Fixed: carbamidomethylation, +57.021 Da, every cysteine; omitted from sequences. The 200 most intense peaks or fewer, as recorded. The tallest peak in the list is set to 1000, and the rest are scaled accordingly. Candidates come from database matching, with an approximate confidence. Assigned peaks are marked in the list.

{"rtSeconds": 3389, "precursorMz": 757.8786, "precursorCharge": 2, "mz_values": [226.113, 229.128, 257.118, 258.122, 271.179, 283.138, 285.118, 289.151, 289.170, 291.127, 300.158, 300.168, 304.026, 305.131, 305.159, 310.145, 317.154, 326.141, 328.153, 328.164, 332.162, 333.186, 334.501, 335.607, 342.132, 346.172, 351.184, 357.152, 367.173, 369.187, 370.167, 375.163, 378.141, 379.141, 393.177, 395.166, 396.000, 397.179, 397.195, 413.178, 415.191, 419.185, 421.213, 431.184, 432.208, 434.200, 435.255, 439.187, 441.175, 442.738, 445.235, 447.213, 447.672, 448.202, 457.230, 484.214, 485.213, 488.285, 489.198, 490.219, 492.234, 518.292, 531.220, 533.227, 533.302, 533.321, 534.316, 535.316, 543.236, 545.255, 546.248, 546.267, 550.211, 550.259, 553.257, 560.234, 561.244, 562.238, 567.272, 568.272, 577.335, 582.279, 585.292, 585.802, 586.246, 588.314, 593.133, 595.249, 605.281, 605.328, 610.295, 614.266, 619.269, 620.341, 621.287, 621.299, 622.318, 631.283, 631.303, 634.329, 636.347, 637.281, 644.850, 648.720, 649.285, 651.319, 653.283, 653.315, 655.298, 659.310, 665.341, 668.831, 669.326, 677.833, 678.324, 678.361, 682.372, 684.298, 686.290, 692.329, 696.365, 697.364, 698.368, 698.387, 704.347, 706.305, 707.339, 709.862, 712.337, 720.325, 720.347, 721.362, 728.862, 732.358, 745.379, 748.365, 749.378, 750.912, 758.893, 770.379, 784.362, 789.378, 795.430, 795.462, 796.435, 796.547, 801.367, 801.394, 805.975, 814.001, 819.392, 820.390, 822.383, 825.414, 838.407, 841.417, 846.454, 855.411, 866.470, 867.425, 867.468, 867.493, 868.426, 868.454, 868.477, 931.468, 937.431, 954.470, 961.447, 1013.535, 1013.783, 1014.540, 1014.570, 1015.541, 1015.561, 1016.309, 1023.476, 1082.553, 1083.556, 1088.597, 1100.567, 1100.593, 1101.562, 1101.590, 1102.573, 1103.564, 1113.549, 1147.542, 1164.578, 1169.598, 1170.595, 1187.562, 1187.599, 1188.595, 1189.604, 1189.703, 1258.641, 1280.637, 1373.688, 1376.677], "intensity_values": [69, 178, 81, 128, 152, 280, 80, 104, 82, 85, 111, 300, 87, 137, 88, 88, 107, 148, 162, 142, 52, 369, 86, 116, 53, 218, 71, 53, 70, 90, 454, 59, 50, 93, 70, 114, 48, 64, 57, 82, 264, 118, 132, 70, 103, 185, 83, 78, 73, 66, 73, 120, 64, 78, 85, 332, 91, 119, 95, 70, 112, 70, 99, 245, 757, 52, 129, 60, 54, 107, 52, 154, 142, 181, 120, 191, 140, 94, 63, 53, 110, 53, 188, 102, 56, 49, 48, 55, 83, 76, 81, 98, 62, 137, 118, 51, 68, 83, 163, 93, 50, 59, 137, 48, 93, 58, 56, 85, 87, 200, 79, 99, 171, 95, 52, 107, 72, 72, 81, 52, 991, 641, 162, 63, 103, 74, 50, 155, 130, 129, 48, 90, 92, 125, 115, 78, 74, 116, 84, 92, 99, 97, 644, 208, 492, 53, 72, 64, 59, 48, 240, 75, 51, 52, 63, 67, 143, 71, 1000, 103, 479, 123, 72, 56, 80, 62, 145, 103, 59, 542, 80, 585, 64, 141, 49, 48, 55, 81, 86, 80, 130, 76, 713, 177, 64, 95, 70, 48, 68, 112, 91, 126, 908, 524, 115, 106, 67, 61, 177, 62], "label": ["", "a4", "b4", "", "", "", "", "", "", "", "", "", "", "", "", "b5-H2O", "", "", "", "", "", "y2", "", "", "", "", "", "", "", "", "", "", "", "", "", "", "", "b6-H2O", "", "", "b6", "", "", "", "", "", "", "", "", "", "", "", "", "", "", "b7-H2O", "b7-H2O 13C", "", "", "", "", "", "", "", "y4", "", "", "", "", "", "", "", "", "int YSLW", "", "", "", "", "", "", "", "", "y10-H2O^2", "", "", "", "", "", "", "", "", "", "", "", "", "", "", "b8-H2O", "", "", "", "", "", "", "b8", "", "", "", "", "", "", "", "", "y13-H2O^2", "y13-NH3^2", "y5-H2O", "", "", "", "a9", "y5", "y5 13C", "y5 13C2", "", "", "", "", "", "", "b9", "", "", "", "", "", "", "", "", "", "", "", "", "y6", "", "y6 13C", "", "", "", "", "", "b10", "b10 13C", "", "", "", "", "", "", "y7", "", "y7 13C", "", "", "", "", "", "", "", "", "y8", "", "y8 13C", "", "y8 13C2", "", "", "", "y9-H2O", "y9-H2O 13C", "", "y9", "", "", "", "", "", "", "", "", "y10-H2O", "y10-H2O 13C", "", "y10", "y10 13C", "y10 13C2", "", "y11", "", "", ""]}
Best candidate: AAGGASSFAVYSLWK
Confidence in the match: 0.99
Elemental formula: C71H103N17O20
Error: -9.2 ppm
Matched intensity: 41%
Bonds covered: 9 of 14
Precursor neutral mass: 1513.743 Da

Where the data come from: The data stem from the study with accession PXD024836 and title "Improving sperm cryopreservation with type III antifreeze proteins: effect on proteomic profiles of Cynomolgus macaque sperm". Experimental condition: organism: Macaca fascicularis; material: sperm. The peptides result from digestion with trypsin. Instrument: timsTOF Pro.